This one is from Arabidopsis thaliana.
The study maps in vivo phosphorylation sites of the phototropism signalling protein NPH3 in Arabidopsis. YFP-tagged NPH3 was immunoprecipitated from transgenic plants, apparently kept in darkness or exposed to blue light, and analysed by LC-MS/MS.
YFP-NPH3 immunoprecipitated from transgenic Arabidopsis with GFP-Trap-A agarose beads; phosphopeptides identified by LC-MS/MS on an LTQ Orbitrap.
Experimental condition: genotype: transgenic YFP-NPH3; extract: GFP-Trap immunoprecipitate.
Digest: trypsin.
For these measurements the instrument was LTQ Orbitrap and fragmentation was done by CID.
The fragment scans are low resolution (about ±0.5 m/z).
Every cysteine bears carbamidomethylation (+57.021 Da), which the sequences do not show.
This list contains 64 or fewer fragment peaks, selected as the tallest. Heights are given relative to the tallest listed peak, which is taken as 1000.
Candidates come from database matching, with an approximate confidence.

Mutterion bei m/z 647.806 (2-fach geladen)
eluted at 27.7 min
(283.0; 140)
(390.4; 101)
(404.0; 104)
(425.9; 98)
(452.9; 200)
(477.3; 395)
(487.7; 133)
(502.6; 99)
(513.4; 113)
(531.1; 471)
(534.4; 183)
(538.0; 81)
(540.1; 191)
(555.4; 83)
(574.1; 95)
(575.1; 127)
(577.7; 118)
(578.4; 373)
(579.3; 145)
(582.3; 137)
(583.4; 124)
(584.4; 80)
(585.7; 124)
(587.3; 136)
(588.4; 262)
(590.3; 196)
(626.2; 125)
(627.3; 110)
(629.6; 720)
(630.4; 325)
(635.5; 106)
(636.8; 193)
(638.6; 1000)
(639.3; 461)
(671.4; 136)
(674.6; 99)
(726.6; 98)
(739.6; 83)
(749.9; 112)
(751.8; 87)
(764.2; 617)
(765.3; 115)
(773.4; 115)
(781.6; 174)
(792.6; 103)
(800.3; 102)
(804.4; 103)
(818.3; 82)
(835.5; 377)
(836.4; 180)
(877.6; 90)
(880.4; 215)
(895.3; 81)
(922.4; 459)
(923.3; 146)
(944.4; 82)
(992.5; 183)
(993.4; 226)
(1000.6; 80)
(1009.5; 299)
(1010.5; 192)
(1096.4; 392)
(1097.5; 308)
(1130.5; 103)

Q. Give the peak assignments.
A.
390.4,y3
477.3,y4
578.4,y5
764.2,y6
835.5,y7
922.4,y8
1009.5,y9
1096.4,y10
531.1,b6
818.3,b8
800.3,b8-H2O
944.4,b10-H2O
1130.5,b11-H2O
638.6,precursor-H2O(2+)
579.3,y5 iso1
765.3,y6 iso1
836.4,y7 iso1
923.3,y8 iso1
1010.5,y9 iso1
1097.5,y10 iso1

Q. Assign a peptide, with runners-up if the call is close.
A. TPSSSAWTSGWK - 0.99

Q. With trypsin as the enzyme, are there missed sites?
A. No.

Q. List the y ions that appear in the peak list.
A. y3, y4, y5, y6, y7, y8, y9 and y10.